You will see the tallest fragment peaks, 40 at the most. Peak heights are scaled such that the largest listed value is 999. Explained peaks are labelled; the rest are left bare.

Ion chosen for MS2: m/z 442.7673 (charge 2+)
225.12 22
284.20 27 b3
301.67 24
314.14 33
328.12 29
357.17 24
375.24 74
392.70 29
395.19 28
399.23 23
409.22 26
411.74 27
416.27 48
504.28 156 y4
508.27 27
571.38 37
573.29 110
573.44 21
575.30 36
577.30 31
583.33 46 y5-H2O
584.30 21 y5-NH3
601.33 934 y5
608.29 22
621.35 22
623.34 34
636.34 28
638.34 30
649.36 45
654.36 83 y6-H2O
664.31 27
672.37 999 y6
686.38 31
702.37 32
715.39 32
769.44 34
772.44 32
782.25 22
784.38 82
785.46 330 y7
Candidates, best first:
1) VLAPESLR, 99%
Theoretical neutral mass: 883.5127 Da
Precursor error: +8.3 ppm
Matched intensity: 70%
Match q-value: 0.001
Observed mass: 883.520 Da
Residues the ladder does not order: E5-R8

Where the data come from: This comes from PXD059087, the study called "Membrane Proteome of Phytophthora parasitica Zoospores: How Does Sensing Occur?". Sampled organism(s): Phytophthora nicotianae. The sample: material: zoospore flagella membrane fraction; time: zoospore stage; medium: V8 liquid medium, then 2% water agar for 7 days, zoospores released in water; extract: membrane-enriched (Mem-PER), SDS-PAGE gel band in-gel tryptic digest. Proteins were cut into peptides with trypsin. Which instrument? timsTOF Pro.